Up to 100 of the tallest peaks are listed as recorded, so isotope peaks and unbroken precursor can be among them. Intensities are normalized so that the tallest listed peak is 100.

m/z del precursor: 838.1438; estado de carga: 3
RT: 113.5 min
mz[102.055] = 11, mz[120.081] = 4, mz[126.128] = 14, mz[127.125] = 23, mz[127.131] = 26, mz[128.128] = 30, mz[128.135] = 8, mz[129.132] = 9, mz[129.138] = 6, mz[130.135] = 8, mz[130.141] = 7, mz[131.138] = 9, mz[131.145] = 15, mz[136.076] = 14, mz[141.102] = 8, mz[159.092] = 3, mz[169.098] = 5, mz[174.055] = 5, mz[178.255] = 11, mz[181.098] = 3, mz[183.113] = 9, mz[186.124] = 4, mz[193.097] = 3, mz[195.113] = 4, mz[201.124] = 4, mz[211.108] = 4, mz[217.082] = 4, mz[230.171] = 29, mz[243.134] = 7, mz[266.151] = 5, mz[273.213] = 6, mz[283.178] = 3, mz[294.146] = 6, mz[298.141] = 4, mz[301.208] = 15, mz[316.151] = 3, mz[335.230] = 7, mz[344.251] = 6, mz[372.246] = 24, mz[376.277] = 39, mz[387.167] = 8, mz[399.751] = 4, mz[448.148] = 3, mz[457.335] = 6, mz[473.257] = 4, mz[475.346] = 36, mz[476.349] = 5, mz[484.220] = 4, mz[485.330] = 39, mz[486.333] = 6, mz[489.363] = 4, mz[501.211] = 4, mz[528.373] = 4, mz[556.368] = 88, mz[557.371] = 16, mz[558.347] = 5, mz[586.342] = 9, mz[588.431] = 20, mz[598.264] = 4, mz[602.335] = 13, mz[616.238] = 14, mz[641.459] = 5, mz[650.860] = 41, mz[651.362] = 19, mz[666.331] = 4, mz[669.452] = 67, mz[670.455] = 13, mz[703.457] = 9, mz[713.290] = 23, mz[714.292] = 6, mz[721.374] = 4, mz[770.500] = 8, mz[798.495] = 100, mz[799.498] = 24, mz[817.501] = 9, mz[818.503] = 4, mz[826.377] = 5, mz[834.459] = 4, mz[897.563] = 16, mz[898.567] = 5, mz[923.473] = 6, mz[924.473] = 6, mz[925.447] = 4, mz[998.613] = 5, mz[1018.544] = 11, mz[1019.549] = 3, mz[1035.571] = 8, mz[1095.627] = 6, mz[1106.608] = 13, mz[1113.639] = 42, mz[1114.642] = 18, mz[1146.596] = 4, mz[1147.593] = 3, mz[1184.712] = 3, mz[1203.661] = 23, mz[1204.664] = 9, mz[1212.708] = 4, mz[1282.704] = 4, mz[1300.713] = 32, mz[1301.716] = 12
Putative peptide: [TMT6plex]-AAIALEVTDVPPAW[Dioxidation]NDIVK[TMT6plex] (0.90)
Modified residues: a TMT 6/10/11-plex tag on the N-terminus, dioxidation on W14 and a TMT 6/10/11-plex tag on K19
Chemical formula: C109[13C]8H188N24[15N]2O34
Monoisotopic mass: 2511.3990 Da
Precursor error: +4.2 ppm
Matched intensity: 90%
Bond coverage: 18 of 18
Taxon: Desulfitobacterium hafniense
Measured neutral mass: 2511.410 Da
Matched peaks:
798.495	b6
556.368	b4
669.452	b5
1113.639	b9
650.860	y9 2+
376.277	y1
485.330	b3
475.346	y2
1300.713	y9
128.128	tag reporter
230.171	intact tag
127.131	tag reporter
799.498	b6 iso1
372.246	b2
1203.661	y8
713.290	PPAW[Dioxidation]ND internal
127.125	tag reporter
588.431	y3
651.362	y9 2+ iso1
1114.642	b9 iso1
557.371	b4 iso1
897.563	b7
301.208	b1
131.145	tag reporter
126.128	tag reporter
616.238	PAW[Dioxidation]ND internal
602.335	y8 2+
670.455	b5 iso1
1106.608	y7
1301.716	y9 iso1
1018.544	y6-NH3
102.055	imm. E
131.138	tag reporter
183.113	VT-H2O internal
817.501	y5
703.457	y4
129.132	tag reporter
1204.664	y8 iso1
1035.571	y6
128.135	tag reporter
141.102	PA-CO internal
770.500	a6
387.167	PAW[Dioxidation] internal
130.135	tag reporter
243.134	LE internal
130.141	tag reporter
129.138	tag reporter
486.333	b3 iso1
273.213	a1
1095.627	b9-H2O
457.335	a3
344.251	a2
714.292	PPAW[Dioxidation]ND internal iso1
169.098	PA internal
476.349	y2 iso1
266.151	PPA internal
898.567	b7 iso1
641.459	a5
998.613	b8
484.220	PPAW[Dioxidation] internal
598.264	PPAW[Dioxidation]N internal
298.141	VTD-H2O internal
195.113	PP internal
818.503	y5 iso1
201.124	VT internal
1282.704	y9-H2O
528.373	a4
1212.708	b10
217.082	TD internal
501.211	PAW[Dioxidation]N internal
159.092	imm. W
1019.549	y6-NH3 iso1
1184.712	a10
448.148	W[Dioxidation]ND internal
316.151	VTD internal

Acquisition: Sample organism: Desulfitobacterium hafniense DCB-2. Sample details: strain: DCB-2; material: cells; extract: OFF-Gel peptide fraction; fraction: 01. Enzyme: trypsin. Fragmentation by HCD; spectra measured on Orbitrap Fusion Lumos.